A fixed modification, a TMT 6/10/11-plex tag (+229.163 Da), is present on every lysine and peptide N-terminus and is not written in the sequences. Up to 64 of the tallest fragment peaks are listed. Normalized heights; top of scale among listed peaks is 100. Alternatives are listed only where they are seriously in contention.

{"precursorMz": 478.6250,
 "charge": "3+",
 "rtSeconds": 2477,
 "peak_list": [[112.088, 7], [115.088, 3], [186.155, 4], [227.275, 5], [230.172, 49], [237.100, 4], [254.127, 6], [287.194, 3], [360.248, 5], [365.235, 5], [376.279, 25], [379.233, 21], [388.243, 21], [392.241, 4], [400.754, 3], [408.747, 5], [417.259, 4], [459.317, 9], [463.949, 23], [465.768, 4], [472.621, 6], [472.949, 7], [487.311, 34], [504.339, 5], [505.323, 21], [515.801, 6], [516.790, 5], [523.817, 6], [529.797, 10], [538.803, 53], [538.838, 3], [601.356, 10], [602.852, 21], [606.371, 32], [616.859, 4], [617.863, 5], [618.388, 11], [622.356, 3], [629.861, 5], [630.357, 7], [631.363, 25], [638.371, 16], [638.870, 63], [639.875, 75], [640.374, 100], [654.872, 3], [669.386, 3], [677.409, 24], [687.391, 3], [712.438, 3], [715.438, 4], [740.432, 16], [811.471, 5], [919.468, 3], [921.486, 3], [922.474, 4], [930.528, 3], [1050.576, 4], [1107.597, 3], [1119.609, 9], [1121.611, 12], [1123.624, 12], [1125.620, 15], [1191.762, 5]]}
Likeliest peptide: GTVNRATEK [0.99]
Modifications: only the fixed ones
Elemental formula: C55[13C]8H110N16[15N]2O19
Error: +8.9 ppm
Bond coverage: 8 of 8
Precursor neutral mass: 1432.853 Da
Peptide ends: one end was not made by the enzyme
Order not fixed by the main ion series: none
Labelled peaks:
- 376.279: y1+
- 505.323: y2+
- 606.371: y3+
- 677.409: y4+
- 417.259: y5++
- 523.817: y7++
- 287.194: b1+
- 388.243: b2+
- 487.311: b3+
- 601.356: b4+
- 379.233: b5++
- 529.797: b8++
- 408.747: y5-NH3++
- 930.528: y6-NH3+
- 465.768: y6-NH3++
- 740.432: b5-NH3+
- 811.471: b6-NH3+
- 360.248: a2+
- 459.317: a3+
- 472.621: parent-H2O+++
- 472.949: parent-NH3+++
- 112.088: immonium R-NH3
- 230.172: whole tag

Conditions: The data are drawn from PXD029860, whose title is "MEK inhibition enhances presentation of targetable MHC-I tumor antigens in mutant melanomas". Organism(s): Homo sapiens. Conditions of this sample: strain: SK-MEL-28; material: melanoma cells. The proteins underwent trypsin digestion. Instrument and fragmentation method: Orbitrap Exploris 480, HCD.